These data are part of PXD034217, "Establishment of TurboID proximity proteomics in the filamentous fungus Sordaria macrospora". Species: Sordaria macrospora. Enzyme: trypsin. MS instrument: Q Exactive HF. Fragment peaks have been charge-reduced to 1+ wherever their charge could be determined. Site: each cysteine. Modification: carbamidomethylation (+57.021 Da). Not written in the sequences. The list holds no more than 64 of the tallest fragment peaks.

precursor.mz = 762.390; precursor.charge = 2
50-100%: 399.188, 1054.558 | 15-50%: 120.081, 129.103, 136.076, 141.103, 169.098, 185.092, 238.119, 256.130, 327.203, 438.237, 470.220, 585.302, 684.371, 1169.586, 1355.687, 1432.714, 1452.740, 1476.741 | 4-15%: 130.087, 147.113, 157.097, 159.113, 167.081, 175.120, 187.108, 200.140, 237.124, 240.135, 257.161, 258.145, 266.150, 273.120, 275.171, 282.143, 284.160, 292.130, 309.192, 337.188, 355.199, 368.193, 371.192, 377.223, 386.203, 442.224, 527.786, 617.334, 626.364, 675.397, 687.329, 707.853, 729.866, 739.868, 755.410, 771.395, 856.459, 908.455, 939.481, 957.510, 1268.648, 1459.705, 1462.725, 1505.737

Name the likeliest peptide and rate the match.
APSVDPTTAVFYQK
Probability correct: 0.99
Alternatives: none

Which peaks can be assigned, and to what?
mz,ion
147.113,y(1)
275.171,y(2)
438.237,y(3)
585.302,y(4)
684.371,y(5)
755.410,y(6)
856.459,y(7)
957.510,y(8)
1054.558,y(9)
527.786,y(9)++
1169.586,y(10)
1268.648,y(11)
1355.687,y(12)
1452.740,y(13)
169.098,b(2)
256.130,b(3)
355.199,b(4)
939.481,b(10)
129.103,y(1)-H2O
130.087,y(1)-NH3
257.161,y(2)-H2O
258.145,y(2)-NH3
238.119,b(3)-H2O
337.188,b(4)-H2O
141.103,a(2)
327.203,a(4)
157.097,int(PS-CO)
159.113,int(SV-CO)
167.081,int(PS-H2O)
185.092,int(PS)
187.108,int(SV)
266.150,int(PSV-H2O)
284.160,int(PSV)
292.130,int(YQ)
371.192,int(PTTA)
399.188,int(PSVD)
617.334,int(PTTAVF)
120.081,imm(F)
136.076,imm(Y)

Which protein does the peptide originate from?
APP protein (app, Q50JB7), residues 2 to 15.